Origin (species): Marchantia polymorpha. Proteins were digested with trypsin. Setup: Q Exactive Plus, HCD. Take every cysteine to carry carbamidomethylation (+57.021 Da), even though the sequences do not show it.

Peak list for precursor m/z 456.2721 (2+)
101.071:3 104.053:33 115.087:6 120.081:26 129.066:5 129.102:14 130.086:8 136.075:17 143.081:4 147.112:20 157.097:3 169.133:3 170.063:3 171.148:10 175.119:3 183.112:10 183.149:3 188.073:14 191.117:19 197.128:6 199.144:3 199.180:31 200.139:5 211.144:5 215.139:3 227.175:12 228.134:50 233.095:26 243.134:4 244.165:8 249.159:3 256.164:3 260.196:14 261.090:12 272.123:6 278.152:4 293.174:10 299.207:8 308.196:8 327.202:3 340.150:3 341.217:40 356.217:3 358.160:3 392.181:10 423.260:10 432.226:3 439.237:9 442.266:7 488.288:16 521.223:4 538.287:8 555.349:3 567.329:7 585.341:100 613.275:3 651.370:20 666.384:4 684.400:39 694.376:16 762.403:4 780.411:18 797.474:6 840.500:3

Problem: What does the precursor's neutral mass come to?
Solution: Neutral mass: 910.530 Da; formula: (m/z − 1.00728) × 2.

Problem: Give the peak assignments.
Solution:
101.071  a2
104.053  imm. M
129.066  b2
129.102  y1-H2O
130.086  y1-NH3
147.112  y1
200.139  a3
228.134  b3
256.164  GVV internal
278.152  y2
293.174  y5^2
299.207  a4
308.196  PPL internal
327.202  b4
439.237  PPLM internal
488.288  y4
585.341  y5
840.500  y8

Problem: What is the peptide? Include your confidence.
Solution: AGVVPPLMK
Reliability: confident